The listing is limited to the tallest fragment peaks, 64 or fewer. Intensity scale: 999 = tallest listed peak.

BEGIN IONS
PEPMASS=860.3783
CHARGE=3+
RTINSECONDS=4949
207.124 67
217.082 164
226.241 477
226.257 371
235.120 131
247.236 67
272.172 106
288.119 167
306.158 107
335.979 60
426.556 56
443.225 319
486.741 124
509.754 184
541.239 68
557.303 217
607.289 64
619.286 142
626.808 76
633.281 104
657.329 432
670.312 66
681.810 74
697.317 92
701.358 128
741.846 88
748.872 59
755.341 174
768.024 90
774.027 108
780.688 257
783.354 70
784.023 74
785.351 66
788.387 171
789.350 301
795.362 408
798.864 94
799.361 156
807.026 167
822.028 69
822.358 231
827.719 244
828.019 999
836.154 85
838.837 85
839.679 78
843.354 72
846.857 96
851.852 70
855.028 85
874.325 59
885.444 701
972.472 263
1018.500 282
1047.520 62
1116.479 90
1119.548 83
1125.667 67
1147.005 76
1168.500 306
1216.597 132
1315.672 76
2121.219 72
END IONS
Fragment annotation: 272.17 = y2 +PR; 557.30 = y5 +PST; 701.36 = y7 +GS; 788.39 = y8 +S; 885.44 = y9 +P; 443.23 = y9^2; 972.47 = y10 +S; 486.74 = y10^2; 1119.55 = y11 +F; 1216.60 = y12 +P; 657.33 = y13^2 +P; 217.08 = b2 +TD; 288.12 = b3 +A; 541.24 = b10-18^2; 1168.50 = b11-98; 633.28 = b12-98^2; 681.81 = b13-98^2; 755.34 = b14-98^2; 798.86 = b15-98^2; 838.84 = b15-18^2; 827.72 = precursor-98^3; 799.36 = b15-98^2 isotope
Match: TDAFGDNHQLS[Phospho]PPFSPSGSPSTPR
Confidence: good, 90%
PTMs: phosphorylation on S11; Molecular formula: C108H160N31O41P; Share of listed intensity explained: 41%; Bond coverage: 11 of 23; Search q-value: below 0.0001; Neutral mass: 2578.113 Da

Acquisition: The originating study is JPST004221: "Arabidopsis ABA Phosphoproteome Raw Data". Sample organism: Arabidopsis thaliana. Sample conditions: strain: Col-0; genotype: wild type; material: root; treatment: abscisic acid (ABA); dose: 50 µM; time: 0 min; extract: phosphopeptide enrichment (HAMMOC). Protease for the digest: trypsin. Measured on Q Exactive (HCD).